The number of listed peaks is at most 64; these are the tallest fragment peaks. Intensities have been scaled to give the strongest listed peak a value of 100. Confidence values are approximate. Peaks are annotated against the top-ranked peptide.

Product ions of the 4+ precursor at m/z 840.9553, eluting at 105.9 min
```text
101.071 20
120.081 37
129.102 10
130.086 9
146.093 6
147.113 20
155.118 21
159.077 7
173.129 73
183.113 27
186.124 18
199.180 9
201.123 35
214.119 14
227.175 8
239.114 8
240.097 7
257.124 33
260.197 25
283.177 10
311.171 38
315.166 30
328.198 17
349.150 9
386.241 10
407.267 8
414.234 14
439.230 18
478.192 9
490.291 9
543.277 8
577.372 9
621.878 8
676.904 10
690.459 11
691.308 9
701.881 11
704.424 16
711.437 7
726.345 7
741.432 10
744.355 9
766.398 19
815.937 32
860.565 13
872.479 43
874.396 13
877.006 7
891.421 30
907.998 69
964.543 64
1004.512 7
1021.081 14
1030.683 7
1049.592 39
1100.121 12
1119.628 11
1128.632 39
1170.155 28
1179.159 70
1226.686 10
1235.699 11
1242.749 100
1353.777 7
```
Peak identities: 120.081 imm. F; 129.102 y1-H2O; 130.086 y1-NH3; 147.113 y1; 159.077 int(TG); 173.129 a2; 183.113 b2-H2O; 186.124 int(NV-CO); 199.180 int(IL-CO); 201.123 b2; 214.119 int(NV); 227.175 int(IL); 260.197 y2; 315.166 b3; 349.150 int(SNF); 386.241 a4; 414.234 b4; 478.192 int(ESNF); 490.291 y4; 543.277 b5; 701.881 y12 2+; 704.424 y6; 726.345 b7-H2O; 744.355 b7; 766.398 y13 2+; 815.937 y14 2+; 872.479 y15 2+; 874.396 b8-NH3; 891.421 b8; 907.998 y16 2+; 964.543 y17 2+; 1004.512 b9; 1021.081 y18 2+; 1049.592 y19 2+; 1100.121 y20 2+; 1119.628 y21-H2O 2+; 1128.632 y21 2+; 1170.155 y22-H2O 2+; 1179.159 y22 2+; 1226.686 y23-H2O 2+; 1235.699 y23 2+
Peptide candidates: {"SLNVESNFITGTGILALVEALRENDTLTEIK": 0.99}
Chemical formula: C147H246N38O51
Precursor mass error: +2.9 ppm
Matched intensity: 71%
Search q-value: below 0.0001
Species: Mus musculus
Neutral mass: 3359.792 Da
Residues the ladder does not order: S1-L2, S6-N7, A20-D25, T26-L27, T28-E29

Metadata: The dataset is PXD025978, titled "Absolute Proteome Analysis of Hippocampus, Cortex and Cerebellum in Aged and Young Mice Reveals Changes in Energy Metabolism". The sample analysed here came from Mus musculus. Digestion protease: trypsin. The fragmentation method was HCD, and the measurements were made on Q Exactive HF.